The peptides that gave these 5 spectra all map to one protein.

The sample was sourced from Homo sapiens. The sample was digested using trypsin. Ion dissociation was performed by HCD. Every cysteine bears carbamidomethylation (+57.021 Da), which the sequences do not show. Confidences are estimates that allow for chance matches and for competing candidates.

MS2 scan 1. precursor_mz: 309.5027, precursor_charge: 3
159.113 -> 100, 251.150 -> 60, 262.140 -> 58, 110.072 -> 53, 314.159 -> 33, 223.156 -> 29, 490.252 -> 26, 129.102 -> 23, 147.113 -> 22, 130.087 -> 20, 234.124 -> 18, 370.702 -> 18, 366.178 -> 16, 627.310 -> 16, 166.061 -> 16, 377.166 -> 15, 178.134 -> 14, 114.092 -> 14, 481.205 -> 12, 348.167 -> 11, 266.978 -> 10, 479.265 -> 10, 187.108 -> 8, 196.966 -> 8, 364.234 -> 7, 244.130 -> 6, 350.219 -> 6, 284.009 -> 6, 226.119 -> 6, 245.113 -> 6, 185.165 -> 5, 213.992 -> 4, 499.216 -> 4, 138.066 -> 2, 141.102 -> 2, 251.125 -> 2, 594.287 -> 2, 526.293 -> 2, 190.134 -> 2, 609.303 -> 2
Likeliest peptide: SVLHIDDK (almost certain)
Ions assigned: 159.11 -> a2 | 251.15 -> internal LH | 262.14 -> y2 | 110.07 -> H immonium | 314.16 -> y5++ | 223.16 -> internal LH-CO | 490.25 -> y4 | 129.10 -> y1-H2O | 147.11 -> y1 | 130.09 -> y1-NH3 | 370.70 -> y6++ | 366.18 -> internal HID | 627.31 -> y5 | 377.17 -> y3 | 481.21 -> internal HIDD | 479.27 -> internal LHID | 187.11 -> b2 | 364.23 -> internal LHI | 244.13 -> y2-H2O | 350.22 -> internal VLH | 245.11 -> y2-NH3 | 609.30 -> y5-H2O

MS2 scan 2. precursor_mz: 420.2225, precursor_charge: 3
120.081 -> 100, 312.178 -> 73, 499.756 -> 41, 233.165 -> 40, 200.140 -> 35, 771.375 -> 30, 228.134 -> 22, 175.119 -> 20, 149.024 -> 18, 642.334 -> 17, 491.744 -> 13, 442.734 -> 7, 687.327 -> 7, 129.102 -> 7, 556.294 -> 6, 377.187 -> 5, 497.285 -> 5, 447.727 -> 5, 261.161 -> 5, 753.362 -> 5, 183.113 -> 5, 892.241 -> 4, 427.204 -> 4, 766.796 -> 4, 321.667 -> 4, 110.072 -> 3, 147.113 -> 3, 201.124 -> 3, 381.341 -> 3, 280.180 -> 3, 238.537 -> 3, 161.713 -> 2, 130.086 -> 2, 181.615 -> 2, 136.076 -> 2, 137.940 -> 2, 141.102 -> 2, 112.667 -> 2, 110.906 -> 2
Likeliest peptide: FINIESKDHR (almost certain)
Ions assigned: 120.08 -> F immonium | 312.18 -> y2 | 499.76 -> y8++ | 233.17 -> a2 | 200.14 -> internal IN-CO | 771.38 -> y6 | 228.13 -> internal IN | 175.12 -> y1 | 642.33 -> y5 | 442.73 -> y7++ | 687.33 -> b6-NH3 | 556.29 -> y9++ | 377.19 -> y6-H2O++ | 261.16 -> b2 | 753.36 -> y6-H2O | 427.20 -> y3 | 321.67 -> y5++ | 110.07 -> H immonium

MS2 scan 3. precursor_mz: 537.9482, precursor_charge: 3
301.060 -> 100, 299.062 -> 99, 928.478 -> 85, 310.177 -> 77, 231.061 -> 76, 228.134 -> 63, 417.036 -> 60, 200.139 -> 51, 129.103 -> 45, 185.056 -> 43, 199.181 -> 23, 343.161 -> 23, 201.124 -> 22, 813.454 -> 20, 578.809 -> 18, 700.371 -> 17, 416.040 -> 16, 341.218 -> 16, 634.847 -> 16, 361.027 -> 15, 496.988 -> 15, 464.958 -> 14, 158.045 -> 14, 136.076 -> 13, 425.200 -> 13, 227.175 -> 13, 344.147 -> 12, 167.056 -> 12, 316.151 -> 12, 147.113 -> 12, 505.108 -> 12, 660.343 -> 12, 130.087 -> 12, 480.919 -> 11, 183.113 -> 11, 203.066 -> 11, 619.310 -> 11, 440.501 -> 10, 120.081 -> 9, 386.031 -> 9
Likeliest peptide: N(deam)DLINIDLFKDYK (almost certain)
Ions assigned: 928.48 -> y7 | 310.18 -> y2 | 231.06 -> b2 | 129.10 -> y1-H2O | 343.16 -> internal NID | 813.45 -> y6 | 700.37 -> y5 | 341.22 -> internal LIN | 634.85 -> y10++ | 136.08 -> Y immonium | 425.20 -> y3 | 344.15 -> b3 | 316.15 -> a3 | 147.11 -> y1 | 130.09 -> y1-NH3 | 203.07 -> a2 | 120.08 -> F immonium

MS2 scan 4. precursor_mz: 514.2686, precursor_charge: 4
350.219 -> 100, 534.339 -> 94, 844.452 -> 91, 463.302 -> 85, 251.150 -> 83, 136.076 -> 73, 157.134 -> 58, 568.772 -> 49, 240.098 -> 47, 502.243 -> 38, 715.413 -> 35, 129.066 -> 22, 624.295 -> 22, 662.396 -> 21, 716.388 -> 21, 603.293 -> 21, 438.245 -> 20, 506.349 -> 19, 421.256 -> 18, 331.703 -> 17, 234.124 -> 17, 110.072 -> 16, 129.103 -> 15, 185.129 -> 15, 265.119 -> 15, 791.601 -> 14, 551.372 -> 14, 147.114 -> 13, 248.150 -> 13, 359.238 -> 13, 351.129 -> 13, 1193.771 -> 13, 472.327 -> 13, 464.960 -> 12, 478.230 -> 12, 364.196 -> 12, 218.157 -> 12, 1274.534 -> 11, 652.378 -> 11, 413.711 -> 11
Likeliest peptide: LHVLAQQQYEQLTHAM(ox)K (almost certain)
Ions assigned: 350.22 -> b3 | 534.34 -> b5 | 463.30 -> b4 | 251.15 -> b2 | 136.08 -> Y immonium | 157.13 -> internal LA-CO | 568.77 -> y9++ | 502.24 -> y4 | 624.30 -> y10-NH3++ | 662.40 -> b6 | 603.29 -> y5 | 438.25 -> y4-CH4SO | 421.26 -> internal HVLA | 331.70 -> b6++ | 110.07 -> H immonium | 129.10 -> y1-H2O | 185.13 -> internal LA | 147.11 -> y1 | 478.23 -> y8-H2O++ | 652.38 -> y6-CH4SO | 413.71 -> y7-H2O++

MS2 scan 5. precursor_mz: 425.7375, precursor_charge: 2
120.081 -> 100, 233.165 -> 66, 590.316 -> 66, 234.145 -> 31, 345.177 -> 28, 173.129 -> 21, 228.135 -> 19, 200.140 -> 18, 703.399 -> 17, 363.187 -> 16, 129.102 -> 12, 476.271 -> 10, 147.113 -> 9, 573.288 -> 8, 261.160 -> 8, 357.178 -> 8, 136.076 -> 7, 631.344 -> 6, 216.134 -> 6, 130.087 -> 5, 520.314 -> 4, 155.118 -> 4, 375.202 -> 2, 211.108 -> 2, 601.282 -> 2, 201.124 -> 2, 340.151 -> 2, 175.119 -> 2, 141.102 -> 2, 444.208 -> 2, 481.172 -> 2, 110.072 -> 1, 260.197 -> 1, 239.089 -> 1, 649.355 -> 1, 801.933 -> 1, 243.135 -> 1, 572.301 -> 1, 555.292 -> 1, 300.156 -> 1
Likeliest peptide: FINIESK (almost certain)
Ions assigned: 120.08 -> F immonium | 233.17 -> a2 | 590.32 -> y5 | 234.15 -> y2 | 345.18 -> y3-H2O | 228.14 -> internal IN | 200.14 -> internal IN-CO | 703.40 -> y6 | 363.19 -> y3 | 129.10 -> y1-H2O | 476.27 -> y4 | 147.11 -> y1 | 573.29 -> y5-NH3 | 261.16 -> b2 | 357.18 -> internal NIE | 216.13 -> y2-H2O | 130.09 -> y1-NH3 | 375.20 -> b3 | 444.21 -> internal NIES | 243.14 -> internal IE | 572.30 -> y5-H2O

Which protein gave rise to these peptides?
Putative methyltransferase NSUN7 (NSUN7, Q8NE18).

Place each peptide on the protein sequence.
SVLHIDDK (232-239), NDLINIDLFKDYK (259-271), FINIESK (354-360), FINIESKDHR (354-363), LHVLAQQQYEQLTHAMK (411-427).

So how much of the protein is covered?
48 of 718 amino acid residues (7%).